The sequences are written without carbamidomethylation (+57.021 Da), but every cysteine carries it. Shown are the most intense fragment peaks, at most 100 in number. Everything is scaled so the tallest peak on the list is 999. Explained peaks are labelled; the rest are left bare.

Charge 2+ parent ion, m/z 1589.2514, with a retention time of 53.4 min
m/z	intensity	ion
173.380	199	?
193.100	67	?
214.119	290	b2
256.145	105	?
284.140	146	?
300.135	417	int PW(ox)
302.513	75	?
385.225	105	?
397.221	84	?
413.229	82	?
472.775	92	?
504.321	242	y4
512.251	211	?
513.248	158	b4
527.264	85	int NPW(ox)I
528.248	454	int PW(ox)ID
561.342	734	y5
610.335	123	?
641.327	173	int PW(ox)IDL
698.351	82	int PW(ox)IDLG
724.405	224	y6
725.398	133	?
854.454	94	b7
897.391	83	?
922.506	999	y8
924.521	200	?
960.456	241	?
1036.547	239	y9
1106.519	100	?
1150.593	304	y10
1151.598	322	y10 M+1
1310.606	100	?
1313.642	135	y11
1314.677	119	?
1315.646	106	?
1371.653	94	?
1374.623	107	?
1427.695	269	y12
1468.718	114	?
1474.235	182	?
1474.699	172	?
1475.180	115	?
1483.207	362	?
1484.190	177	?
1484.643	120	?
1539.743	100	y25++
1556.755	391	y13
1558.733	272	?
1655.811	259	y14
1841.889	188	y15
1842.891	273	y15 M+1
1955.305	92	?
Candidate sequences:
* VNPW(ox)IDLGFDYWVENYNNPTYGPLFK	0.60
* VNP(ox)WIDLGFDYWVENYNNPTYGPLFK	0.10
* anything else	0.30
Measured neutral mass: 3176.488 Da

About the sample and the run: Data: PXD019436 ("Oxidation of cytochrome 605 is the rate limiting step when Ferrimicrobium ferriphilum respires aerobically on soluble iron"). The sample was taken from Ferrimicrobium acidiphilum DSM 19497. Peptides were produced with trypsin as the protease. Fragment spectra were generated by HCD and measured on Orbitrap Fusion.